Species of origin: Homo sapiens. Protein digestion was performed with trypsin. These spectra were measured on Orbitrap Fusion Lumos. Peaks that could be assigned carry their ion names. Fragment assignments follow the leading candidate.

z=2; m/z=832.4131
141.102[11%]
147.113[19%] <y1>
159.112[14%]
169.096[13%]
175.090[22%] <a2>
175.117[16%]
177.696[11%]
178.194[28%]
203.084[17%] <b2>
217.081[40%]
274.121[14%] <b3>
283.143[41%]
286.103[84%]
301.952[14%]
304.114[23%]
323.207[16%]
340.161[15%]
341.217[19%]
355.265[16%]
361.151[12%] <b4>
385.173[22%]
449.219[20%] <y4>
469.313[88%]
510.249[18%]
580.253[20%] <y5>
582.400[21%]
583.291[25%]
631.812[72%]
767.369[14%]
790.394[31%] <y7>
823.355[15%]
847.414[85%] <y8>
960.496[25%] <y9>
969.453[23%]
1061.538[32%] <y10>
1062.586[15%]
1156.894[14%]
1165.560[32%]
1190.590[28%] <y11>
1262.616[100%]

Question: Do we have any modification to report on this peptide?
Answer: None to report.

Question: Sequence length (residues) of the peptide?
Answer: It contains 16 residues.

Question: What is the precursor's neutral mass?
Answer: It comes to 1662.812 Da, via (m/z − 1.00728) × 2.

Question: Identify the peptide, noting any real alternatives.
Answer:
* AMASLETIGPLMNGMK 99%

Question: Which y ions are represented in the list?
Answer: y1, y4, y5, y7, y8, y9, y10 and y11.

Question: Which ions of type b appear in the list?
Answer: b2, b3 and b4.

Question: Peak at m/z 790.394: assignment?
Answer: m/z 790.394 is assigned as y7, that is, the last 7 residues (PLMNGMK), charge 1+.